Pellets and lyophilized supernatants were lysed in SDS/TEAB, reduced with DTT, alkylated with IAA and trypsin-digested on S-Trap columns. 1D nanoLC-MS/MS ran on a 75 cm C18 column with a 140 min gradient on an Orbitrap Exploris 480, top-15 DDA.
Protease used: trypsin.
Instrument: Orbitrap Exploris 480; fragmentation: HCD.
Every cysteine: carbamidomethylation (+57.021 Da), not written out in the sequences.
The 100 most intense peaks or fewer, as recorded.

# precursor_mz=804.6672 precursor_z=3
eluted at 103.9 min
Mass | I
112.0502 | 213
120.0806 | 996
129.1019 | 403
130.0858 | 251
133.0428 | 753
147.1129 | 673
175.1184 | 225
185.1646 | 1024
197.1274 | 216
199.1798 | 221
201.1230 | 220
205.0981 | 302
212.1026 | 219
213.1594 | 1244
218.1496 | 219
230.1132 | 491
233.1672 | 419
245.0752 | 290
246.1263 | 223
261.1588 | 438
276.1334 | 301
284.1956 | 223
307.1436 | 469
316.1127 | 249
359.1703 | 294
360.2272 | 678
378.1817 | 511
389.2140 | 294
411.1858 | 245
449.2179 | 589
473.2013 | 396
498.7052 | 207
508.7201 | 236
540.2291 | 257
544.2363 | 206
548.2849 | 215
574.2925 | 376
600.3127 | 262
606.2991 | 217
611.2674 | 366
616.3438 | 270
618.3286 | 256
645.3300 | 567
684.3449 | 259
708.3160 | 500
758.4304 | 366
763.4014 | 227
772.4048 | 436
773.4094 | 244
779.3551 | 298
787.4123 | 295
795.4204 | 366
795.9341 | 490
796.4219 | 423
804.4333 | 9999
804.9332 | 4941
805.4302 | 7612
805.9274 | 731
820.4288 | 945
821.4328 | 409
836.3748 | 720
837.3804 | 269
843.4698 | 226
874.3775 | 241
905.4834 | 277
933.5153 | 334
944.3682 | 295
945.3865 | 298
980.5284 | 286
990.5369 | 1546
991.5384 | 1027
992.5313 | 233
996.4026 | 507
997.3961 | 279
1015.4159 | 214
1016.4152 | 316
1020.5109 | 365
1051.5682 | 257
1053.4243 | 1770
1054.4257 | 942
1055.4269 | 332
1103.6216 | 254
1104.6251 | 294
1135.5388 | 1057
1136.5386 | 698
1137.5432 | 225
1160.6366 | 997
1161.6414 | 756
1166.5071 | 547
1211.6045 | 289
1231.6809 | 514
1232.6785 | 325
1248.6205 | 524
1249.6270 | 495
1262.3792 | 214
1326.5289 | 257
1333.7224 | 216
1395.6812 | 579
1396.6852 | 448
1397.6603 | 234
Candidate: [-17.0265]-QIADEAM[+15.9949]DAAACIGCGACVAACK
Confidence: 0.99
Modified residues: cyclisation to pyroglutamate on the N-terminus and oxidation on M7; Monoisotopic mass: 2410.9684 Da; Error: +4.7 ppm; Matched intensity: 19%; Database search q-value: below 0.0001; Measured neutral mass: 2410.980 Da
Assigned peaks: 129.1019 [y1-H2O], 130.0858 [y1-NH3], 133.0428 [immonium C(cam)], 147.1129 [y1], 197.1274 [a2], 307.1436 [y2], 316.1127 [internal-ADE], 378.1817 [y3], 411.1858 [b4], 449.2179 [y4], 498.7052 [y9++], 540.2291 [b5], 548.2849 [y5], 611.2674 [b6], 708.3160 [y6], 779.3551 [y7], 836.3748 [y8], 837.3804 [y8 13C], 944.3682 [b9], 996.4026 [y9], 1015.4159 [b10], 1053.4243 [y10], 1054.4257 [y10 13C], 1055.4269 [y10 13C2], 1166.5071 [y11], 1326.5289 [y12]
Apparently also in the isolation window: FGATAGLGLGFNLNQK [z=2] - 205.0981 [b2], 276.1334 [b3], 389.2140 [y3], 616.3438 [y5], 618.3286 [b7], 820.4288 [y7], 933.5153 [y8], 990.5369 [y9], 1103.6216 [y10], 1160.6366 [y11], 1231.6809 [y12]